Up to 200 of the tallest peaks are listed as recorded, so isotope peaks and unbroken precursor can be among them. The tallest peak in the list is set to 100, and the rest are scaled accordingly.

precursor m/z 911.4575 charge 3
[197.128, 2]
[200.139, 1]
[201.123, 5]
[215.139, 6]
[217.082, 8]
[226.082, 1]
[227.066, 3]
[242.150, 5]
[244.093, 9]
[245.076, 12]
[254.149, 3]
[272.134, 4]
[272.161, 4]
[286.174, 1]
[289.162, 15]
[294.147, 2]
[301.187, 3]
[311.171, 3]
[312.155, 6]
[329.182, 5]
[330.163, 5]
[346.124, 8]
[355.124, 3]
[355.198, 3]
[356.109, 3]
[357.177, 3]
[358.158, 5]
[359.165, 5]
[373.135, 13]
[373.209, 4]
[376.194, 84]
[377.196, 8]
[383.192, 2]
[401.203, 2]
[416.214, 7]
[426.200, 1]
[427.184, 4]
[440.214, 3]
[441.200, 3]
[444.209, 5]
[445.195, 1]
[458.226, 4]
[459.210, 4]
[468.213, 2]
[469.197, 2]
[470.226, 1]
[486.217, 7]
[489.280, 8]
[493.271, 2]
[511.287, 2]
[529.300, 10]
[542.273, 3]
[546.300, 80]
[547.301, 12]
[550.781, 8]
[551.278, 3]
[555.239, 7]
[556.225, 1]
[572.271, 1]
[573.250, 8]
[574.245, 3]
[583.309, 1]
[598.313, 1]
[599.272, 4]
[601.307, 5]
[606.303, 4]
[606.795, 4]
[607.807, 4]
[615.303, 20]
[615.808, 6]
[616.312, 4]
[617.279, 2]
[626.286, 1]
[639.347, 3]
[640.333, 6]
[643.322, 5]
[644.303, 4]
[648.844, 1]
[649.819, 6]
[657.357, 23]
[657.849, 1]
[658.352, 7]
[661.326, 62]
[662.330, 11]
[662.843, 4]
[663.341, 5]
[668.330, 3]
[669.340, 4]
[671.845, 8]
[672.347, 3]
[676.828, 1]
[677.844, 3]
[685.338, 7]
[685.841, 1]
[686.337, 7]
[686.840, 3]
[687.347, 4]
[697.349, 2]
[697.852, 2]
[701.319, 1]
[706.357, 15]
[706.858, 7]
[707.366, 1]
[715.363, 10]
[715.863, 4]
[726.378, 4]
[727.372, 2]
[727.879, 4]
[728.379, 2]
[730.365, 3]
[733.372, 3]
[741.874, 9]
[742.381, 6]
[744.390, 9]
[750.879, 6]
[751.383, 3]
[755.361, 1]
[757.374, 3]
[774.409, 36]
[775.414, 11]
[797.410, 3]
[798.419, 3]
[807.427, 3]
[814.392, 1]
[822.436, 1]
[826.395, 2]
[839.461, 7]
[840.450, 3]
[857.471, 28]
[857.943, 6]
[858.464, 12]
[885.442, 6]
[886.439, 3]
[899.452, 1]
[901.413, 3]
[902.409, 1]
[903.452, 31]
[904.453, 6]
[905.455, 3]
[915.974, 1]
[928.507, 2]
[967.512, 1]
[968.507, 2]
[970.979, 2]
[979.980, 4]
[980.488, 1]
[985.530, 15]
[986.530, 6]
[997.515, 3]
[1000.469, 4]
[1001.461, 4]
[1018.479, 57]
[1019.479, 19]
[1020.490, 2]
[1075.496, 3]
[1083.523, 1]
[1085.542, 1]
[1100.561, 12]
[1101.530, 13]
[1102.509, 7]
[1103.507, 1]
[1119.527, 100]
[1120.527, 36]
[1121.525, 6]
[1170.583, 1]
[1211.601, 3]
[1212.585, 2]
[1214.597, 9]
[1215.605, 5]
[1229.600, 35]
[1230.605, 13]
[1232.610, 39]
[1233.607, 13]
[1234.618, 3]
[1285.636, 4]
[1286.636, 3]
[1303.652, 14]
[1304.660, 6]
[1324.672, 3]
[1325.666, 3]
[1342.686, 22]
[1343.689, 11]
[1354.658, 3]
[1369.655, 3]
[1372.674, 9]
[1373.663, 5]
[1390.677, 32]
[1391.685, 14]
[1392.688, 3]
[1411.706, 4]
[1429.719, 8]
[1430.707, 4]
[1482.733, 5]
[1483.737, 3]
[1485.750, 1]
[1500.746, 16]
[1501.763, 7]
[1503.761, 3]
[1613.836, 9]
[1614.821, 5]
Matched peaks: 289.162: y2, 376.194: y3, 489.280: y4, 546.300: y5, 661.326: y6, 774.409: y7, 903.452: y8, 1018.479: y9, 1119.527: y10, 1232.610: y11, 1303.652: y12, 1390.677: y13, 1503.761: y14, 200.139: b2, 301.187: b3, 416.214: b4, 529.300: b5, 657.357: b6, 329.182: b6(2+), 744.390: b7, 857.471: b8, 985.530: b9, 493.271: b9(2+), 1100.561: b10, 550.781: b10(2+), 1229.600: b11, 615.303: b11(2+), 1342.686: b12, 671.845: b12(2+), 1429.719: b13, 715.363: b13(2+), 1500.746: b14, 750.879: b14(2+), 1613.836: b15, 807.427: b15(2+), 857.943: b16(2+), 979.980: b18(2+), 272.134: y2-NH3, 644.303: y6-NH3, 885.442: y8-H2O, 1000.469: y9-H2O, 1102.509: y10-NH3, 1214.597: y11-H2O, 607.807: y11-H2O(2+), 1285.636: y12-H2O, 1372.674: y13-H2O, 1485.750: y14-H2O, 511.287: b5-H2O, 639.347: b6-H2O, 640.333: b6-NH3, 726.378: b7-H2O, 839.461: b8-H2O, 840.450: b8-NH3, 967.512: b9-H2O, 968.507: b9-NH3, 1083.523: b10-NH3, 542.273: b10-NH3(2+), 606.303: b11-H2O(2+), 606.795: b11-NH3(2+), 1324.672: b12-H2O, 1325.666: b12-NH3, 662.843: b12-H2O(2+), 1411.706: b13-H2O, 706.357: b13-H2O(2+), 1482.733: b14-H2O, 741.874: b14-H2O(2+), 970.979: b18-H2O(2+), 1170.583: b22-NH3(2+), 197.128: LT-H2O internal, 201.123: SI internal, 215.139: LT internal, 217.082: TD internal, 227.066: DE-H2O internal, 242.150: LQ internal, 244.093: QD internal, 245.076: DE internal, 254.149: ISA-H2O internal, 272.161: ISA internal, 286.174: ALT internal, 346.124: TDE internal, 355.124: QDE-H2O internal, 357.177: DLQ internal, 358.158: DEI internal, 373.135: QDE internal, 373.209: SALT internal, 401.203: ATDL internal, 444.209: DLQS internal, 445.195: DEIS internal, 458.226: TDLQ internal, 459.210: LTDE internal, 486.217: IQDE internal, 377.196: y3+i, 547.301: y5+i, 551.278: b10(2+)+i, 615.808: b11(2+)+i, 616.312: b11(2+)+2i, 662.330: y6+i, 663.341: b12-H2O(2+)+i, 672.347: b12(2+)+i, 706.858: b13-H2O(2+)+i, 707.366: b13-H2O(2+)+2i, 715.863: b13(2+)+i, 742.381: b14-H2O(2+)+i, 751.383: b14(2+)+i, 775.414: y7+i, 886.439: y8-H2O+i, 904.453: y8+i, 905.455: y8+2i, 980.488: b18(2+)+i, 986.530: b9+i, 1019.479: y9+i, 1020.490: y9+2i, 1103.507: y10-NH3+i, 1120.527: y10+i, 1121.525: y10+2i, 1215.605: y11-H2O+i, 1230.605: b11+i, 1233.607: y11+i, 1234.618: y11+2i, 1286.636: y12-H2O+i, 1304.660: y12+i, 1343.689: b12+i, 1391.685: y13+i, 1392.688: y13+2i, 1483.737: b14-H2O+i
Candidate: KATDLQSIQDEISALTDEIDGISNR
Conf.: 99%
Mods: none
Intensity explained: 85%
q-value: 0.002
Species: Bacillus subtilis
Observed mass: 2731.351 Da
Specificity: one end was not made by the enzyme

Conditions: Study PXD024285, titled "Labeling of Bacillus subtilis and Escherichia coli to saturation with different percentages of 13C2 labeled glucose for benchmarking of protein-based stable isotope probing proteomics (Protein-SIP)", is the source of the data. The study's record names Escherichia coli and Bacillus subtilis subsp. subtilis 6051-HGW. Conditions of this sample: strain: ATCC 6051; material: cells; medium: Bacillus minimal medium with glucose; treatment: glucose-2-13C labeling; dose: 0% 13C2 glucose (natural abundance). Proteins were cut into peptides with trypsin. Acquisition details: instrument Q Exactive Plus, fragmentation HCD.